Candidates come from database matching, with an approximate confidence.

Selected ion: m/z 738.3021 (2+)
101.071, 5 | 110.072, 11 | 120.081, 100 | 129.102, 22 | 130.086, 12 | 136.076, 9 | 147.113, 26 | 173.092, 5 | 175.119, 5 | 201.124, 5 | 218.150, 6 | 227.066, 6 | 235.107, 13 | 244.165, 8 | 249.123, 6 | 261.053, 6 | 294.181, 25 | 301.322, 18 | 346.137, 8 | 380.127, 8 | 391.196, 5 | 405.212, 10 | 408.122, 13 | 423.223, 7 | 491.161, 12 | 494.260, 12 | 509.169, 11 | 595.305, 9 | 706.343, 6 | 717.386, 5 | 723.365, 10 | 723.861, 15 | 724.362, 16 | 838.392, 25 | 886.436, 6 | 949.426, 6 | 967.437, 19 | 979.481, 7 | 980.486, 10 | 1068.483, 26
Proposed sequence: [Acetyl]-CDFTEDQTAEFK (prob. 99%)
Elemental formula: C63H90N14O25S; Theoretical neutral mass: 1474.5922 Da; Precursor error: -1.7 ppm; Bonds covered: 10 of 11; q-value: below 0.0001; Source protein: Myosin light polypeptide 6 (Myl6, Q60605); Species: Mus musculus; Precursor neutral mass: 1474.590 Da; Order not fixed by the main ion series: C1-D2
Peak assignments: 101.071 is Imm-Q; 120.081 is Imm-F; 129.102 is y1-18; 130.086 is y1-17; 147.113 is y1; 173.092 is TA internal; 249.123 is FT internal; 261.053 is b2; 294.181 is y2; 380.127 is a3; 405.212 is y3-18; 408.122 is b3; 423.223 is y3; 491.161 is b4-18; 494.260 is y4; 509.169 is b4; 595.305 is y5; 706.343 is y6-17; 723.365 is y6; 838.392 is y7; 949.426 is y8-18; 967.437 is y8; 1068.483 is y9

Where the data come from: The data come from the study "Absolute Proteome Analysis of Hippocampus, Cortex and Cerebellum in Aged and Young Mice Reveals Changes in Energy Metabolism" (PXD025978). Organism: Mus musculus. Label-free total protein approach proteomics comparing young (1 month) and aged (22 month) mouse brains. Hippocampus, frontal cortex and cerebellum from five animals per age group were analysed to assess age-related changes in energy metabolism and neurotransmission proteins. For digestion, trypsin was used. The instrument in this experiment was Q Exactive HF; ions were fragmented by HCD.